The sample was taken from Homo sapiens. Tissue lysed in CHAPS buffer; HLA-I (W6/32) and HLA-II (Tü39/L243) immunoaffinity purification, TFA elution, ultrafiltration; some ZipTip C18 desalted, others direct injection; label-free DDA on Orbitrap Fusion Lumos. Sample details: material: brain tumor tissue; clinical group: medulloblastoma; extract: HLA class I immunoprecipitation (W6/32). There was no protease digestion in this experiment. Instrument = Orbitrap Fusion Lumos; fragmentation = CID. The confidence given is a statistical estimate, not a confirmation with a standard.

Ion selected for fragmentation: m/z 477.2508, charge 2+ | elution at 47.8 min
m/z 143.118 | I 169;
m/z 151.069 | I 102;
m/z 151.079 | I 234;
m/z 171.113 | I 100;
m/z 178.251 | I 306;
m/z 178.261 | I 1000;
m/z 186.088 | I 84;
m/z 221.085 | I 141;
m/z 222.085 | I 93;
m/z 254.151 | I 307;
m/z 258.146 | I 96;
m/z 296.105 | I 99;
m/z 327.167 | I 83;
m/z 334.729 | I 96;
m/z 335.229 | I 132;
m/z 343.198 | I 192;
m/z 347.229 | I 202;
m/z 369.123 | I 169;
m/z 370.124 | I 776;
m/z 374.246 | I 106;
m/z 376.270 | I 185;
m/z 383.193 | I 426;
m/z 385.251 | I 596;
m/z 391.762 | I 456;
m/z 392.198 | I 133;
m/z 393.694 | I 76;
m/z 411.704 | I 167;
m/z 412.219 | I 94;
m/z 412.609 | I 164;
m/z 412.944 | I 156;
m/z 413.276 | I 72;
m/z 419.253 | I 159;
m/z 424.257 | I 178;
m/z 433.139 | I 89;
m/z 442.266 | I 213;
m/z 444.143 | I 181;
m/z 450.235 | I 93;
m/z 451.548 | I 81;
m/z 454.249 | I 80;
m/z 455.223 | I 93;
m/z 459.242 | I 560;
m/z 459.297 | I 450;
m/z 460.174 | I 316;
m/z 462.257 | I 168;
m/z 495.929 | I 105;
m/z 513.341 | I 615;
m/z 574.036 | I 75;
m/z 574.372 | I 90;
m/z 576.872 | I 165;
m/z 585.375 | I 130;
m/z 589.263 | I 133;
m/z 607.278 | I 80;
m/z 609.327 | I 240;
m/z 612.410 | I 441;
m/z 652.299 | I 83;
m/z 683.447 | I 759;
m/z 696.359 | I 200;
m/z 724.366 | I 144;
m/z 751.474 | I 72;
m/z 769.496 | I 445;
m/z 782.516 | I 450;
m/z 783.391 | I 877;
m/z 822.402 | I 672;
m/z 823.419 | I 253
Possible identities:
  GLSSFDSKL (99%)
Molecular formula: C42H68N10O15
Monoisotopic mass: 952.4866 Da
Precursor mass error: +0.5 ppm
Bond coverage: 6 of 8
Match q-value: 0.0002
Protein: Tubby-related protein 3 (TULP3, O75386)
Protein's organism: Homo sapiens
Measured neutral mass: 952.487 Da
Order taken from the database: G1-L2, S7-K8
Peak assignments: 143.12 is a2+, 171.11 is b2+, 258.15 is b3+, 327.17 is b4-H2O+, 347.23 is y3+, 383.19 is y7-H2O++, 392.20 is y7++, 411.70 is b8++, 462.26 is y4+, 589.26 is b6-H2O+, 607.28 is b6+, 609.33 is y5+, 696.36 is y6+, 783.39 is y7+, 822.40 is b8+
Probable co-eluting peptide: ATVAVPLVGK (2+), giving 343.20 is b4+, 442.27 is b5+, 513.34 is y5+, 612.41 is y6+, 683.45 is y7+, 751.47 is b8+, 782.52 is y8+